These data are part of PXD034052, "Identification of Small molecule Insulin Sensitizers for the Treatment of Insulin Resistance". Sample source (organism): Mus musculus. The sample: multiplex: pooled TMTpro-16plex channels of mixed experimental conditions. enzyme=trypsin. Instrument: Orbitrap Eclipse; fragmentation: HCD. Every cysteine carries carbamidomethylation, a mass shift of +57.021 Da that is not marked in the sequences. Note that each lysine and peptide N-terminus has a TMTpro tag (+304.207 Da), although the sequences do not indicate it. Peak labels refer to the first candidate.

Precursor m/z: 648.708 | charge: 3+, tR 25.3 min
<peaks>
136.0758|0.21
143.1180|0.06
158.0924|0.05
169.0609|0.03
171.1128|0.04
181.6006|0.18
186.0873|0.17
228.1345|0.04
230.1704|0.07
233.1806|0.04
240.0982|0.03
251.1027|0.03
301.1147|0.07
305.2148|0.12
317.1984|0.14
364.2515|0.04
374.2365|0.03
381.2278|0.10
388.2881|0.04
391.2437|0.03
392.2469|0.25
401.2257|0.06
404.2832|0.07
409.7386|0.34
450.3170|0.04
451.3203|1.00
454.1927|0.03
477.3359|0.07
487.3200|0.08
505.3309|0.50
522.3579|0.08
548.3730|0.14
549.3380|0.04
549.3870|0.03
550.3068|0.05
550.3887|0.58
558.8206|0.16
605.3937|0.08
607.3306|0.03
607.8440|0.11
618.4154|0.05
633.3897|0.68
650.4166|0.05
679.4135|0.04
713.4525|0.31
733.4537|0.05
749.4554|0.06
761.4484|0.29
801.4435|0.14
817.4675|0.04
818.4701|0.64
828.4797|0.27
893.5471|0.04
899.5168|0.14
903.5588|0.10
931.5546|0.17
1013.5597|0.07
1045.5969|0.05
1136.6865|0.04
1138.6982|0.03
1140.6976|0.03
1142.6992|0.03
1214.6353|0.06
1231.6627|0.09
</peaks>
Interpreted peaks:
- immonium Y, 136.0758
- internal-GL-CO, 143.1180
- internal-QG-CO, 158.0924
- internal-GL, 171.1128
- internal-QG, 186.0873
- internal-LN, 228.1345
- internal-NAD, 301.1147
- intact tag, 305.2148
- a1, 364.2515
- b1, 392.2469
- y1, 451.3203
- a2, 477.3359
- b2-H2O, 487.3200
- b2, 505.3309
- y2, 550.3887
- a3, 605.3937
- b3, 633.3897
- y3, 713.4525
- a4, 733.4537
- b4, 761.4484
- b5-NH3, 801.4435
- b5, 818.4701
- y4, 828.4797
- y5, 899.5168
- a6, 903.5588
- b6, 931.5546
- y6, 1013.5597
- b7, 1045.5969
- b9-NH3, 1214.6353
- b9, 1231.6627
Candidates, best first:
  SIQQGLNADYVK	0.99
Modifications: only the fixed ones; Chemical formula: C74[13C]14H144N18[15N]4O26; Share of listed intensity explained: 73%; Cleavages seen: 11 of 11; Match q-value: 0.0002; Protein's organism: Mus musculus; Observed mass: 1943.102 Da